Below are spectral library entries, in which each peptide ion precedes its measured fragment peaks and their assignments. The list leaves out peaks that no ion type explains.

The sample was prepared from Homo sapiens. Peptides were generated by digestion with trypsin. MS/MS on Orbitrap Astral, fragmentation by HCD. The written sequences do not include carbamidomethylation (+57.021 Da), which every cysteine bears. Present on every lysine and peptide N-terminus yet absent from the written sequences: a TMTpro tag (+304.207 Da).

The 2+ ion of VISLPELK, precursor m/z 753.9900
305.215: 32 <cleaved tag>;
376.287: 24 <a1>;
404.286: 63 <b1>;
451.322: 24 <y1>;
517.363: 52 <b2>;
564.401: 42 <y2>;
604.400: 53 <b3>;
717.484: 51 <b4>;
790.495: 100 <y4>;
943.576: 26 <b6>;
1103.694: 37 <y7>
Estimated confidence: 99%

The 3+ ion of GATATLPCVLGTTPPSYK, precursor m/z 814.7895
167.081: 14 <int. PS-18>;
185.092: 19 <int. PS>;
230.095: 21 <int. PC-28>;
258.090: 51 <int. PC>;
305.213: 8 <cleaved tag>;
357.158: 32 <int. PCV>;
399.736: 16 <y4^2>;
433.273: 13 <b2>;
448.263: 68 <y5^2>;
451.319: 29 <y1>;
470.242: 7 <int. LPCV>;
534.319: 10 <b3>;
605.356: 27 <b4>;
614.384: 22 <y2>;
688.395: 36 <b5-18>;
701.413: 26 <y3>;
706.404: 76 <b5>;
791.492: 11 <a6>;
798.466: 38 <y4>;
801.477: 37 <b6-18>;
808.782: 9 <parent-18^3>;
819.487: 94 <b6>;
895.520: 100 <y5>;
996.570: 8 <y6>;
1076.572: 10 <b8>
Estimated confidence: 99%

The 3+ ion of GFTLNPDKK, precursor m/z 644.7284
305.214: 54 <cleaved tag>;
362.235: 24 <b1>;
442.319: 54 <y2^2>;
451.317: 57 <y1>;
509.305: 32 <b2>;
548.350: 62 <y4^2>;
610.350: 28 <b3>;
723.432: 34 <b4>;
809.478: 32 <a5>;
837.476: 100 <b5>
Estimated confidence: 99%